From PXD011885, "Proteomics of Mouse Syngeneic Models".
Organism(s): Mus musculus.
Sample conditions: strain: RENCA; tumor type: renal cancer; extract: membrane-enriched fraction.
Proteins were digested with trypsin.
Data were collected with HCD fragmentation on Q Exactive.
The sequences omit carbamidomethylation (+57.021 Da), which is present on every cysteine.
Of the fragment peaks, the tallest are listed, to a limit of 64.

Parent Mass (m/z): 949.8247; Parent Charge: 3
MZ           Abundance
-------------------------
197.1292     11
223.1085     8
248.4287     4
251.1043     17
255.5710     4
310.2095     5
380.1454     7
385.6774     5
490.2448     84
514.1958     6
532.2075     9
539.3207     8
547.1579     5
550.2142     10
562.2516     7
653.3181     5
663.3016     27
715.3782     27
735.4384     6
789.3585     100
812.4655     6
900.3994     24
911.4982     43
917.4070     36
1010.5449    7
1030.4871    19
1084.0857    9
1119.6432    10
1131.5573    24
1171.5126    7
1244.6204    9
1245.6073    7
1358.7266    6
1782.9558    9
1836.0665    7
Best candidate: SYETSIPVSTPAGSLLLTIQPSDPMSR
Posterior probability: 0.90
PTMs: none; Formula: C124H203N31O43S; Theoretical neutral mass: 2846.4372 Da; Share of listed intensity explained: 70%; Backbone bonds with an ion: 10 of 26; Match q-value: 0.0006; Protein match: Cadherin-16 (Cdh16, O88338)
Peak identities:
- 197.1292: int. PV
- 223.1085: a2
- 251.1043: b2
- 380.1454: b3
- 490.2448: y4
- 539.3207: int. PAGSLL
- 550.2142: b5-H2O
- 663.3016: b6-H2O
- 789.3585: y7
- 900.3994: y8-NH3
- 917.4070: y8
- 1030.4871: y9
- 1084.0857: y21^2
- 1131.5573: y10
- 1244.6204: y11
- 1782.9558: y17